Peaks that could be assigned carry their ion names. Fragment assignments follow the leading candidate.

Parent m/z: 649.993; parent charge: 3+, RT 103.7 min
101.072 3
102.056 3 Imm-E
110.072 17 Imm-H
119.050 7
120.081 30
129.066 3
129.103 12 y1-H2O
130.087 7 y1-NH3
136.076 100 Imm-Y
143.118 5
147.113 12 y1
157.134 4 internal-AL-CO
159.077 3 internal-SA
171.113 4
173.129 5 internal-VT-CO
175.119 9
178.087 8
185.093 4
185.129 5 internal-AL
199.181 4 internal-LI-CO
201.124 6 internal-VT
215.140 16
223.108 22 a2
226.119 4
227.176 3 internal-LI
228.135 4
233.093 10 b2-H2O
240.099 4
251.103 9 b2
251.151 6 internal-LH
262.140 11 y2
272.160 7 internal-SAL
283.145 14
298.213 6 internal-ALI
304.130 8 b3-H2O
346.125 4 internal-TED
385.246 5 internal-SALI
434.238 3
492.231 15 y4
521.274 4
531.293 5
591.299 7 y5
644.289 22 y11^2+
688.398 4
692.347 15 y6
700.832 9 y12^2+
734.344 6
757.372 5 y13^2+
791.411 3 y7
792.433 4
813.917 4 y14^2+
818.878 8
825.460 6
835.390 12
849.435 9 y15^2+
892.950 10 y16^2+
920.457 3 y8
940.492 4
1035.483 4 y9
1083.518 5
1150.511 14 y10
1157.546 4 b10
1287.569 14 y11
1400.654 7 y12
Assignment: YSALILHDDEVTVTEDK (99%)
From protein: Large ribosomal subunit protein P1 (RPLP1, P05386)
Protein positions: 11-27
Residues whose order the peaks leave open: T14-E15

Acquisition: Origin (species): Homo sapiens. For these spectra the fragmentation method was HCD.